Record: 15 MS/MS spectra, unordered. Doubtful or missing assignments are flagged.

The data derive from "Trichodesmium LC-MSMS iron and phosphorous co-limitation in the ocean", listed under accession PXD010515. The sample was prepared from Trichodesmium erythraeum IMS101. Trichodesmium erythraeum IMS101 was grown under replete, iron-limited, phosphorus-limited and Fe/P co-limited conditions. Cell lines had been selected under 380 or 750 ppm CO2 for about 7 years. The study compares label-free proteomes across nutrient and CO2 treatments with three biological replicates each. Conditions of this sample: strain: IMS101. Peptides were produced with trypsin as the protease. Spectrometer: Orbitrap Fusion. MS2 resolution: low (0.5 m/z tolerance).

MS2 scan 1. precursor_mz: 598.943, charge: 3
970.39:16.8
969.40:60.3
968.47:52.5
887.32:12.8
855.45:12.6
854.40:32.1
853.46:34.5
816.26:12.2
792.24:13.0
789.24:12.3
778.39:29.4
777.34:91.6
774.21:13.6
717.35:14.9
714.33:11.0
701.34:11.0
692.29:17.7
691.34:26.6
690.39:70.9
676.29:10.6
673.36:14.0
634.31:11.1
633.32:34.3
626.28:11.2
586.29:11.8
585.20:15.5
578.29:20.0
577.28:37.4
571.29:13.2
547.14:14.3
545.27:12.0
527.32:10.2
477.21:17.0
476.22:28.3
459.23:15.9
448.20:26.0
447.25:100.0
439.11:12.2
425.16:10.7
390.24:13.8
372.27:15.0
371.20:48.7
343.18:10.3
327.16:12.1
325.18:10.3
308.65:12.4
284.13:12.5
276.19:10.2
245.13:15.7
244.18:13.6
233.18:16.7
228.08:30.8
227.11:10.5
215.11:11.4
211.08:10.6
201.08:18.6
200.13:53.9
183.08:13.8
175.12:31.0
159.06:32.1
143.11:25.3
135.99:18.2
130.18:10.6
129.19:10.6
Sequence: not identified

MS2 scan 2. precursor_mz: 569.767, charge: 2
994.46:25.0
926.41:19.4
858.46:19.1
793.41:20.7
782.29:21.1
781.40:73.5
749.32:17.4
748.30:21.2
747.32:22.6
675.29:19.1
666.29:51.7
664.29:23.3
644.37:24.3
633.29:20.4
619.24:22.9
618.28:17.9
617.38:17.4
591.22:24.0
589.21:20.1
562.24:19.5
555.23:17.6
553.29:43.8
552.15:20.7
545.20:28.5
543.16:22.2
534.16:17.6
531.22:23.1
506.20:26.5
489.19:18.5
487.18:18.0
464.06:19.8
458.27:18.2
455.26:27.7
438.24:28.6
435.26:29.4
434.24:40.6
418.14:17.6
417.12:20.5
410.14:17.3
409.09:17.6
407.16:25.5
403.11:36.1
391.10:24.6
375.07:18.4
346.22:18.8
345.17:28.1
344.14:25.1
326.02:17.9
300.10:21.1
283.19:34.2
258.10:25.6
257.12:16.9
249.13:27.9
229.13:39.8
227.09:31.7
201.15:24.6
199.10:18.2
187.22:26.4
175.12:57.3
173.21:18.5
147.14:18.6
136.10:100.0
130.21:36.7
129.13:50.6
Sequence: EDIDLDYQK
Conf.: 95%
Formula: C49H75N11O20
Intensity explained: 29%
From protein: HAD superfamily (Subfamily IA) hydrolase, TIGR01548 (Tery_3452, Q10YY0)
Protein's organism: Trichodesmium erythraeum
Ion assignments: [(136.10, "Y immonium"), (781.40, "y6"), (666.29, "y5"), (129.13, "y1-18"), (553.29, "y4"), (227.09, "b2-18"), (438.24, "y3"), (455.26, "b4-18"), (258.10, "y2-17"), (782.29, "y6 M+1"), (147.14, "y1"), (257.12, "y2-18")]

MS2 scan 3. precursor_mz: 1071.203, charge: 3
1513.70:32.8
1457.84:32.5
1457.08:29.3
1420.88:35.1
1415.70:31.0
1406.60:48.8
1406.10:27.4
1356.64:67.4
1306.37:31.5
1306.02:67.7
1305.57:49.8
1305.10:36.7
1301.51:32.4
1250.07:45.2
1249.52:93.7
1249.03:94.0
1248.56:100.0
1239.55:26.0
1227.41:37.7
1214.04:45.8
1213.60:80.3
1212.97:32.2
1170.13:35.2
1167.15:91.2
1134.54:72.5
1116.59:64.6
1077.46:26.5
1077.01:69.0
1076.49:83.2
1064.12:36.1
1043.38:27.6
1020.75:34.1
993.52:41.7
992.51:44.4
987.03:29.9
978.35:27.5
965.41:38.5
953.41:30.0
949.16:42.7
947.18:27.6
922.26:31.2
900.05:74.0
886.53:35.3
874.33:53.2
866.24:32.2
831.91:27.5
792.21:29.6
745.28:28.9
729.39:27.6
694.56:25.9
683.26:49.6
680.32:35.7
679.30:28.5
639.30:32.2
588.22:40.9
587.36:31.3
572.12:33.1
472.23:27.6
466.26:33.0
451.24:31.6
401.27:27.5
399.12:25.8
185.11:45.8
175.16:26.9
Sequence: no reliable match

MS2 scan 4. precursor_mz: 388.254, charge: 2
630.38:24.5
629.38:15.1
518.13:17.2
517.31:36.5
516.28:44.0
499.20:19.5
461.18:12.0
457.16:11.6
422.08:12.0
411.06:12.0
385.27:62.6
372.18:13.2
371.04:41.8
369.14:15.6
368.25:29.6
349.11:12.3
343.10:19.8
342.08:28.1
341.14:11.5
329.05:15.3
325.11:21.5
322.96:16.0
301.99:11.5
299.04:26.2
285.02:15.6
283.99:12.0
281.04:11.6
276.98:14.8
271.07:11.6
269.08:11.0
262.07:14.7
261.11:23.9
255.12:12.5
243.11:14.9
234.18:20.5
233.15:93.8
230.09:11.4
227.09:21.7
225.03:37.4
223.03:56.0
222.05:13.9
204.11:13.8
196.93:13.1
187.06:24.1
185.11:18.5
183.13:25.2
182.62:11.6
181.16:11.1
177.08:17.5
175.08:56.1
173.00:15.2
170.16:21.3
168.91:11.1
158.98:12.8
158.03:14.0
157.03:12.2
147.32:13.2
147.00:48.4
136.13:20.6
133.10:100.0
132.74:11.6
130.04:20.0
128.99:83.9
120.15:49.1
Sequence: no confident match

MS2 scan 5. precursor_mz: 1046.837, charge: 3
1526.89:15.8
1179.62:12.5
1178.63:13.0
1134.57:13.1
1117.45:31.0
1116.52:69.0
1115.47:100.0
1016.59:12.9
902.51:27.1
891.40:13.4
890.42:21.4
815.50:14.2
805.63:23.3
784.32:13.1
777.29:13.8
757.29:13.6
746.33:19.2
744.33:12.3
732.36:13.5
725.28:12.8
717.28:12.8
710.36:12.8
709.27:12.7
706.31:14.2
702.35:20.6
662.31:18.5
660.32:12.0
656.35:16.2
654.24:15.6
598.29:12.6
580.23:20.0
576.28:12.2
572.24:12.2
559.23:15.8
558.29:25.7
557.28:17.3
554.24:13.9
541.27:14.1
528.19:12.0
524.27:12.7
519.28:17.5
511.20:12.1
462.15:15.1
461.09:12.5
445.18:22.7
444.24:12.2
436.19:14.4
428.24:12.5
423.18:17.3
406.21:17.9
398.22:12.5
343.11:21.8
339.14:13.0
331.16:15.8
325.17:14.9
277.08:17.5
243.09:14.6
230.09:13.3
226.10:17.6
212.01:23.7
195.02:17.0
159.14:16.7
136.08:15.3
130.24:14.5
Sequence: YLELMTQLSQAANSWSSIPQIDEAEGEK
Conf.: 90%
Formula: C136H212N34O49S
Intensity explained: 34%
From protein: L-glutamate gamma-semialdehyde dehydrogenase (Tery_3446, Q10YY5)
Protein's organism: Trichodesmium erythraeum
Ion assignments: [(1115.47, "y10"), (1116.52, "y10 M+1"), (558.29, "y10^2"), (445.18, "y4-17"), (890.42, "y8"), (662.31, "y6"), (406.21, "b3"), (519.28, "b4"), (277.08, "b2"), (159.14, "W immonium"), (136.08, "Y immonium"), (462.15, "y4"), (777.29, "y7"), (891.40, "y8 M+1"), (444.24, "y4-18")]

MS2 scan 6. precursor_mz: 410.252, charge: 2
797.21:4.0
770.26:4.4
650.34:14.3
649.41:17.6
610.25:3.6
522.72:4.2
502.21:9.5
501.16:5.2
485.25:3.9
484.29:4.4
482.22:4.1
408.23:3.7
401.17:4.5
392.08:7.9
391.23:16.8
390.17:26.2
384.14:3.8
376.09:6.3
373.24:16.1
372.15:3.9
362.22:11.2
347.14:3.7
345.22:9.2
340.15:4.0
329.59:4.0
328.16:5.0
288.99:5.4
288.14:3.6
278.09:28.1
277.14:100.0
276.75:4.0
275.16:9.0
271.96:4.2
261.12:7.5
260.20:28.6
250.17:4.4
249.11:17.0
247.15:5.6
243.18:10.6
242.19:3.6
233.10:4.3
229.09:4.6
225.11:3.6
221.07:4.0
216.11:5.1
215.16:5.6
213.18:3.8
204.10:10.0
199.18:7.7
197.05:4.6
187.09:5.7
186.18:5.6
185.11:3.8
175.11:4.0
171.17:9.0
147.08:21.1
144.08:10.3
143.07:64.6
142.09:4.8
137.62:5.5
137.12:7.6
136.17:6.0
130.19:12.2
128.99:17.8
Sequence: AVFELIK
Conf.: 85%
Could also be: anything else, 15%
Formula: C40H66N8O10
Intensity explained: 31%
Ion assignments: [(143.07, "a2"), (260.20, "y2"), (147.08, "y1"), (128.99, "y1-18"), (649.41, "y5"), (373.24, "y3"), (243.18, "y2-17"), (502.21, "y4"), (171.17, "b2"), (484.29, "y4-18"), (242.19, "y2-18")]

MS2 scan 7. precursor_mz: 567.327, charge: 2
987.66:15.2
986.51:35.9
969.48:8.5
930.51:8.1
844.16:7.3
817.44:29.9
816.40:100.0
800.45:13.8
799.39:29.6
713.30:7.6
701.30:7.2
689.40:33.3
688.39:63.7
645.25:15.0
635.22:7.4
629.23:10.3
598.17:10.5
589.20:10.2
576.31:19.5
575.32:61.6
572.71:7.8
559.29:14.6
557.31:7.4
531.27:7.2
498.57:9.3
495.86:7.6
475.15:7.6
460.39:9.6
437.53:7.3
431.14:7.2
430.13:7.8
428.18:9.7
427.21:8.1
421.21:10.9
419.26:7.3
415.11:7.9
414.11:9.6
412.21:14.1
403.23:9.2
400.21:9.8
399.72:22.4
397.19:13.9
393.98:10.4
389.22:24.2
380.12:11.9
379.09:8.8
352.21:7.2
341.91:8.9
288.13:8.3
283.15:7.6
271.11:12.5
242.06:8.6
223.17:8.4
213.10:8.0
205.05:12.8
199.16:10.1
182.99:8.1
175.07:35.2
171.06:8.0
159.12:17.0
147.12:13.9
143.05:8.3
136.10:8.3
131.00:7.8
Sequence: QMGKSSLRVK
Conf.: 65%
Could also be: anything else, 35%
Ion assignments: [(689.40, "y6"), (147.12, "y1"), (428.18, "b4-17"), (242.06, "b2-18"), (969.48, "b9-18"), (427.21, "b4-18")]

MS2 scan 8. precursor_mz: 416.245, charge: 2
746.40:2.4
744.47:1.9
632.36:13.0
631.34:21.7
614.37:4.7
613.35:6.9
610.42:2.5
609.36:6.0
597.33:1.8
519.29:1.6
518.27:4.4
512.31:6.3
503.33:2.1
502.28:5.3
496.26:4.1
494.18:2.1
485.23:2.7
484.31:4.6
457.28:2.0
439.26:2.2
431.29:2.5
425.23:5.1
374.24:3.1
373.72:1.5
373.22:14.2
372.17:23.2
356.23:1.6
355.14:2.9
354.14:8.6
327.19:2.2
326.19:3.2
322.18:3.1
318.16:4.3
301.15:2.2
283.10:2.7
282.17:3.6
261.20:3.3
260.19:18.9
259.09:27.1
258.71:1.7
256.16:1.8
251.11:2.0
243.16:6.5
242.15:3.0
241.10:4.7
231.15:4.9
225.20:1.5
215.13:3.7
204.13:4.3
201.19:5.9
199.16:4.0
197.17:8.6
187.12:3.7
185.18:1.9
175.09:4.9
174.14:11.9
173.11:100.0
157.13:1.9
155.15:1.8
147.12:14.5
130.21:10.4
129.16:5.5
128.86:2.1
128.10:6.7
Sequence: SIEELIK
Conf.: 35%
Could also be: SLEELIK, 35%; SLEELLK, 20%
The I/L forms fit the peaks equally well.
Ion assignments (best match): [(173.11, "a2"), (631.34, "y5"), (260.19, "y2"), (147.12, "y1"), (373.22, "y3"), (613.35, "y5-18"), (201.19, "b2"), (502.28, "y4"), (484.31, "y4-18"), (503.33, "y4 M+1")]

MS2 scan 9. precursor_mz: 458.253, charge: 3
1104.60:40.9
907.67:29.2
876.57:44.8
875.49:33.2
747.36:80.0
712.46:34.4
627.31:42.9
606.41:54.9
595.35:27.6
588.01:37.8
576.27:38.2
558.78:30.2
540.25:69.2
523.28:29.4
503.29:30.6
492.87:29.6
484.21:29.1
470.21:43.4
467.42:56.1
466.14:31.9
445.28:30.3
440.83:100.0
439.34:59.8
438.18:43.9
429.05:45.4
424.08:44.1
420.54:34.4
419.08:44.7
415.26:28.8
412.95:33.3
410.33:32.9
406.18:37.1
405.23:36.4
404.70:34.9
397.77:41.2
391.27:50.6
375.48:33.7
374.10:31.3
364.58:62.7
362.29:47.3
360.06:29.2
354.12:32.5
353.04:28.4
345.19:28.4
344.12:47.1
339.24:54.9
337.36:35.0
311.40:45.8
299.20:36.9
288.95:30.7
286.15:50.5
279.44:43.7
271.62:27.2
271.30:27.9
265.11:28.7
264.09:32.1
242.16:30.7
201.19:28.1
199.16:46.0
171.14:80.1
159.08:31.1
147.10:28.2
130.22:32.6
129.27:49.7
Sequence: no peptide assigned

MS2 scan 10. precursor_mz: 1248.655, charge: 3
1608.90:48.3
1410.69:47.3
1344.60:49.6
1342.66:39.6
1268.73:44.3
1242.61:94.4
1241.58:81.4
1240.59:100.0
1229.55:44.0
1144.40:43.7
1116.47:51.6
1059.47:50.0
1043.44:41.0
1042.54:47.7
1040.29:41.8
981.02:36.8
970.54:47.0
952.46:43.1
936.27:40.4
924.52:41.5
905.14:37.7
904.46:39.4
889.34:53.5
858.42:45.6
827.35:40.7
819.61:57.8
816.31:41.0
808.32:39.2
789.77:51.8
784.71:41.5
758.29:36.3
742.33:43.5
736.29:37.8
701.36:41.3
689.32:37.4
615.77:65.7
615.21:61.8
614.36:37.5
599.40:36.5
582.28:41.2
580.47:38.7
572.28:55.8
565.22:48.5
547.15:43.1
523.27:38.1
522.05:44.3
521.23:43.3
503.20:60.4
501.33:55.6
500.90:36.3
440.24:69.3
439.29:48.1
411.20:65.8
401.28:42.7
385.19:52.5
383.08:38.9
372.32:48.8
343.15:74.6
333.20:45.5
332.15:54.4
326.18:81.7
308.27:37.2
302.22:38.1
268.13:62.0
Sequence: no peptide assigned

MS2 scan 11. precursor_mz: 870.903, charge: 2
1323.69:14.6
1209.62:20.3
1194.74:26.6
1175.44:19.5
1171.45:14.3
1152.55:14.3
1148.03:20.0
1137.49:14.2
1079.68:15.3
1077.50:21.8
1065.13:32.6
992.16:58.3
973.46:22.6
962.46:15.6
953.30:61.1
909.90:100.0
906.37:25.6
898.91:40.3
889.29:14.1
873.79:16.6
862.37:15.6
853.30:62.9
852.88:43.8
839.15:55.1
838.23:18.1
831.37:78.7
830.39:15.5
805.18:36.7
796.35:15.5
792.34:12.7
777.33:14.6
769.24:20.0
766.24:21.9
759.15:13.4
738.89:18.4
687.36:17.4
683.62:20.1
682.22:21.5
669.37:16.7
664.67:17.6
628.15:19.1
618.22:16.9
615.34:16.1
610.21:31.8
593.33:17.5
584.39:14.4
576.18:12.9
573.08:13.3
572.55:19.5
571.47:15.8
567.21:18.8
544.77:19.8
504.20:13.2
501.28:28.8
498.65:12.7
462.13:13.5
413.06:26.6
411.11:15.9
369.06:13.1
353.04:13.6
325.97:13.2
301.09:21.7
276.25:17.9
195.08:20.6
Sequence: not identified

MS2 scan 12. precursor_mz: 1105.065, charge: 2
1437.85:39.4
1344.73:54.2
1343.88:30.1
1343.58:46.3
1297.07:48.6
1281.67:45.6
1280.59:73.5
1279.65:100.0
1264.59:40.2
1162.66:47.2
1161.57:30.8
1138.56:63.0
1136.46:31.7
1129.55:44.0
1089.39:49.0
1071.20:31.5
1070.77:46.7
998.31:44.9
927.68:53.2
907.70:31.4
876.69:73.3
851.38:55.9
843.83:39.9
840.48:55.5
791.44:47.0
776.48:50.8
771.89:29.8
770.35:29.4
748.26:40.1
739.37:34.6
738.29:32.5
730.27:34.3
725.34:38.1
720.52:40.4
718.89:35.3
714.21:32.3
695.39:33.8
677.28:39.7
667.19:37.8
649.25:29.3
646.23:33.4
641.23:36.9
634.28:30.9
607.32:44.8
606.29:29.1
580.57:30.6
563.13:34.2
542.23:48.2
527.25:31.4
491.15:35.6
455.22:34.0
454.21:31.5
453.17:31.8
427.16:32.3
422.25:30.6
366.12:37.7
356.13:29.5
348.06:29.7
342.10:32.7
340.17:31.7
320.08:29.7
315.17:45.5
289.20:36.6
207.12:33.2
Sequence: no peptide assigned

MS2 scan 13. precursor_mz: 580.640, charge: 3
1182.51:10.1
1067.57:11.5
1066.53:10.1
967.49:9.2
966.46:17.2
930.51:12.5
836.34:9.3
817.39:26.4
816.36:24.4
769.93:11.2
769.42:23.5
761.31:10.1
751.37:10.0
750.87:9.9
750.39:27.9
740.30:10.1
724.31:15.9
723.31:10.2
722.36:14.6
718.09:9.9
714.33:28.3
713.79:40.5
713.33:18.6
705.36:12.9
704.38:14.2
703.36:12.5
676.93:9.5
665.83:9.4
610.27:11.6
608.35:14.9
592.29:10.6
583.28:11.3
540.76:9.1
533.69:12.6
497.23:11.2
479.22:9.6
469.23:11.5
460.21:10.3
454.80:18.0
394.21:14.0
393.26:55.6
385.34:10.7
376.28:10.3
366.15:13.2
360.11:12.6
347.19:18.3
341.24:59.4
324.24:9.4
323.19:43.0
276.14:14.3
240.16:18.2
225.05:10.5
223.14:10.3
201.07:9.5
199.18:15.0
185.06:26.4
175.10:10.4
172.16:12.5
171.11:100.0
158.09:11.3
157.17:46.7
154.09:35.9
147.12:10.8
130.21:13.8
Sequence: no reliable match

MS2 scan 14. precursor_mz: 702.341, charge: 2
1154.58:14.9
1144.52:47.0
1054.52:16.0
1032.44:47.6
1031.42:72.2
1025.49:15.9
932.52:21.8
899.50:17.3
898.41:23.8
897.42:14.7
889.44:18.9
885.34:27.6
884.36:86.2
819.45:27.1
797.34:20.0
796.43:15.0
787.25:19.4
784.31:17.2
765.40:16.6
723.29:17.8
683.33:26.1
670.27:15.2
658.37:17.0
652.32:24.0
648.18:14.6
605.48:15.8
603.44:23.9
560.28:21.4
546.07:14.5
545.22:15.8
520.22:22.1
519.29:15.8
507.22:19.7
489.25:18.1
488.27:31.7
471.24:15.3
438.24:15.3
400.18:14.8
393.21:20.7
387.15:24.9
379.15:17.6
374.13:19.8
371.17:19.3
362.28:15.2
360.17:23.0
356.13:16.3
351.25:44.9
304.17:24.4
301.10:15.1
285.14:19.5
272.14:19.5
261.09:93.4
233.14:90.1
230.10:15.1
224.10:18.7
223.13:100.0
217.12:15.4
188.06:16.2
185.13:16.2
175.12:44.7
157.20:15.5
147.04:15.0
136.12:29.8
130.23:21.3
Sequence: SYQQFVYHFGK
Conf.: 55%
Could also be: anything else, 45%
Ion assignments: [(223.13, "a2"), (233.14, "b2-18"), (351.25, "y3 or a3"), (488.27, "y4"), (136.12, "Y immonium"), (898.41, "b7-18"), (507.22, "b4"), (379.15, "b3"), (899.50, "b7-18 M+1"), (1025.49, "y8"), (471.24, "y4-17"), (362.28, "b3-17"), (147.04, "y1"), (897.42, "y7")]

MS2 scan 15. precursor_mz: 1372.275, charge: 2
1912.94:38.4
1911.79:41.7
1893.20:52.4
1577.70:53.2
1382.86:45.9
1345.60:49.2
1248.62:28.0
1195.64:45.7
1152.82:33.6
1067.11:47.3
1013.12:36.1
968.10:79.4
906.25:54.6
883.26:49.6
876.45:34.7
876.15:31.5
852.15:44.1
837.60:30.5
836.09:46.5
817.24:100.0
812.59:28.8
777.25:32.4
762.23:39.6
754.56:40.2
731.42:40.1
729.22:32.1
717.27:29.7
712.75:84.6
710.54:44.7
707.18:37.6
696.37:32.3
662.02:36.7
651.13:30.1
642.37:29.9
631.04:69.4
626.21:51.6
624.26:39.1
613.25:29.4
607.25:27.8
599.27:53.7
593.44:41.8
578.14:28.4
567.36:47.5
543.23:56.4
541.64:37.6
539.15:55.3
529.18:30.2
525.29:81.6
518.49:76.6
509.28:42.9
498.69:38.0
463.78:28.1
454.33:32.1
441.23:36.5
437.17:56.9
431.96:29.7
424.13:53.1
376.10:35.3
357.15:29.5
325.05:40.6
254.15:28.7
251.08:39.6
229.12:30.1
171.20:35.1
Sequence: unidentified